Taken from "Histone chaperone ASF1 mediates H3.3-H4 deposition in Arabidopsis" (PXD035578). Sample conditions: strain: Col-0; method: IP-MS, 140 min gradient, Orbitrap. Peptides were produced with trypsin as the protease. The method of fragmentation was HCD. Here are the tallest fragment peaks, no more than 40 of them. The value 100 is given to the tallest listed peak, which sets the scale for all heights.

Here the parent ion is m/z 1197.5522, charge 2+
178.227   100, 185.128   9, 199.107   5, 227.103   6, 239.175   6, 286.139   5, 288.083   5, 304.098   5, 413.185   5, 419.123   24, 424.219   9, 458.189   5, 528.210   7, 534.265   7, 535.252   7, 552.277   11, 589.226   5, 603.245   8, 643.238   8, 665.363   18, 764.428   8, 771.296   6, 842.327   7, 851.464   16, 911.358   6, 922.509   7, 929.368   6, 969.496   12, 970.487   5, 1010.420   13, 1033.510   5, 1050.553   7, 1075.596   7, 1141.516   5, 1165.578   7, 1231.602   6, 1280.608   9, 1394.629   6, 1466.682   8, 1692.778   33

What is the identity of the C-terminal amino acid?
Residue: lysine (K).

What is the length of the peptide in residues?
21 residues in total.

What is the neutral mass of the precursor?
The calculation (m/z − 1.00728) × 2 returns 2393.090 Da.

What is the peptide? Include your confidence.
{"ALMGDDVPEWDDQASVIQNYK": "99%"}

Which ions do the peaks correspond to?
185.128 (b2+); 288.083 (int(GDD)); 304.098 (int(MGD)); 419.123 (int(MGDD)); 424.219 (y3+); 528.210 (int(PEWD)); 534.265 (y4-H2O+); 535.252 (y4-NH3+); 552.277 (y4+); 603.245 (b6+); 643.238 (int(PEWDD)); 665.363 (y5+); 764.428 (y6+); 771.296 (int(PEWDDQ)); 851.464 (y7+); 922.509 (y8+); 1050.553 (y9+); 1165.578 (y10+); 1280.608 (y11+); 1466.682 (y12+); 1692.778 (y14+)

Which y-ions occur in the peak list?
y3, y4, y5, y6, y7, y8, y9, y10, y11, y12 and y14.